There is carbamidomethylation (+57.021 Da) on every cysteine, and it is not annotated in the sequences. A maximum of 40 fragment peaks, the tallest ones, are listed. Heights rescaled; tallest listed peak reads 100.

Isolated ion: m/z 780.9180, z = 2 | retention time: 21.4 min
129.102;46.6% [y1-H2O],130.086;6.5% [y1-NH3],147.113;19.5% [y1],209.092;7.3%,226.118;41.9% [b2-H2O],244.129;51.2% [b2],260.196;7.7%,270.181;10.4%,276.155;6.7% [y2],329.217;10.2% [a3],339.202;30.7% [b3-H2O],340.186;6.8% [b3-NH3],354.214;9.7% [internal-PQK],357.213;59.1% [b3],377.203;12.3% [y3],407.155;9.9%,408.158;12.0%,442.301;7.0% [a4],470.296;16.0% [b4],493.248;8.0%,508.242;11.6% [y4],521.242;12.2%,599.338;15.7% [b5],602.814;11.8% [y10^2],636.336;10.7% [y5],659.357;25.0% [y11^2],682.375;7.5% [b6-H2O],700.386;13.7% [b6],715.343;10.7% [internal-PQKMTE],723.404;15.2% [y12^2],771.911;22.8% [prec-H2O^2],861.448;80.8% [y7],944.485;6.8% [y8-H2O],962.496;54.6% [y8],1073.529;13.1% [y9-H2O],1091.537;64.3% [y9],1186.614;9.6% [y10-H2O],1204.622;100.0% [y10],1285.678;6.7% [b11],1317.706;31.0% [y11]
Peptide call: DKILETPQKMTEK
Match probability: 99%
Theoretical neutral mass: 1559.8229 Da; Precursor error: -0.9 ppm; Bond coverage: 11 of 12; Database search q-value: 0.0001; Observed mass: 1559.821 Da; Stretches of unproven order: P7-Q8

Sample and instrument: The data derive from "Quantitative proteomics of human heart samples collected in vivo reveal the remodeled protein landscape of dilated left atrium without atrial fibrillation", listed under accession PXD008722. The biological material was derived from Homo sapiens. Sample conditions: material: right atrium biopsy; clinical group: mitral valve regurgitation; fraction: 2. The digestion used trypsin. The fragmentation method was HCD, and the measurements were made on Q Exactive.